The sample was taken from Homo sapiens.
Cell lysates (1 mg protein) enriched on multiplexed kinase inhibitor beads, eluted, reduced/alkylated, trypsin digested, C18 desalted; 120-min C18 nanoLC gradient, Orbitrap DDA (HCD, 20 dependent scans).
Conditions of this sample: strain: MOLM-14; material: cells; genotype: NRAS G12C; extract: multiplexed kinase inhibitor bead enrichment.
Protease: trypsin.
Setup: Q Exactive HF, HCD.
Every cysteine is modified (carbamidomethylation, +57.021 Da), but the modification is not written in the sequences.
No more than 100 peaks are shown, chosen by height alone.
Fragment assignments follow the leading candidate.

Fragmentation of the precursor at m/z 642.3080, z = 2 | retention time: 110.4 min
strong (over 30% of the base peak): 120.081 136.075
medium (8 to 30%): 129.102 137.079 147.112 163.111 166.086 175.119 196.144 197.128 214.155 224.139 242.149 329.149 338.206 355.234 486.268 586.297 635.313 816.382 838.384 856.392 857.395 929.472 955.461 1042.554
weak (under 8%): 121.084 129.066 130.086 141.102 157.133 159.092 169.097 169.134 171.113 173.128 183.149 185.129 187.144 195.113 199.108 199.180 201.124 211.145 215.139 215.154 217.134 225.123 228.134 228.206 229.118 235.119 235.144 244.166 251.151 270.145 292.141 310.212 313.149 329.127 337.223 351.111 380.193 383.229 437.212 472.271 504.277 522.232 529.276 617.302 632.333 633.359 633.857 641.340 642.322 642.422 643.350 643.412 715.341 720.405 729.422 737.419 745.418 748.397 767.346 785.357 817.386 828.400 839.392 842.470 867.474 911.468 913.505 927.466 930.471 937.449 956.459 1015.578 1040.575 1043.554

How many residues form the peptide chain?
Residue count: 12.

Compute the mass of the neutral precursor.
First m/z − 1.00728, then × 2: 1282.601 Da.

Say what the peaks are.
166.086: y1 | 329.149: y2 | 437.212: b4 | 785.357: b8 | 856.392: b9 | 955.461: b10 | 225.123: b2-H2O | 767.346: b8-H2O | 838.384: b9-H2O | 937.449: b10-H2O | 215.139: a2 | 828.400: a9 | 927.466: a10 | 228.134: int(GAV) | 120.081: imm(F) | 136.075: imm(Y) | 121.084: imm(F) isotope | 137.079: imm(Y) isotope | 839.392: b9-H2O isotope | 857.395: b9 isotope | 956.459: b10 isotope

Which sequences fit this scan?
EIGHGSFGAVYF, 99%